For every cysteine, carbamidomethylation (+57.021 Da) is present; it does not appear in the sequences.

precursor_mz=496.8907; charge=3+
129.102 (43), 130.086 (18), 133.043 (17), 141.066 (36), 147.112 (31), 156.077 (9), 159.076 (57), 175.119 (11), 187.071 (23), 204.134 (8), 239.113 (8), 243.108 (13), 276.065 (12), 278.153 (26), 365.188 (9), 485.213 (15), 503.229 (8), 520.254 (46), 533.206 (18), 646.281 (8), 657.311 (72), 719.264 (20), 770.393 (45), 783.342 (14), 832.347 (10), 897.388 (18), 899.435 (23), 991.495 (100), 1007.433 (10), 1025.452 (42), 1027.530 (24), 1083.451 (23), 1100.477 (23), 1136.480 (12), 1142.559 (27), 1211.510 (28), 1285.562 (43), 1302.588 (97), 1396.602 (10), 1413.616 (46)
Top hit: GECDKEIHNQMK [high, 99%]
Modifications: only the fixed ones; Chemical formula: C59H97N19O22S2; Monoisotopic mass: 1487.6497 Da; Precursor error: +0.4 ppm; Share of listed intensity explained: 70%; Cleavages seen: 10 of 11; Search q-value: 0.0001; Residues the ladder does not order: G1-E2
Fragment ions:
  147.112 y1
  278.153 y2
  520.254 y4
  657.311 y5
  770.393 y6
  899.435 y7
  1027.530 y8
  1142.559 y9
  1302.588 y10
  187.071 b2
  719.264 b6
  832.347 b7
  485.213 b8(2+)
  1083.451 b9
  1211.510 b10
  129.102 y1-H2O
  130.086 y1-NH3
  503.229 y4-NH3
  1285.562 y10-NH3
  1413.616 y11-H2O
  159.076 a2
  243.108 int NQ
  276.065 int CD
  133.043 Imm-C(cam)

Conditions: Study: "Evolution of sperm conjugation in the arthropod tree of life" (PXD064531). Experimental condition: organism: Cuerna striata; material: spermatostyles (pooled from several males); extract: SDS-PAGE gel slice, in-gel tryptic digest; fraction: gel slice 3. The digestion used trypsin. Run on Orbitrap Fusion Lumos.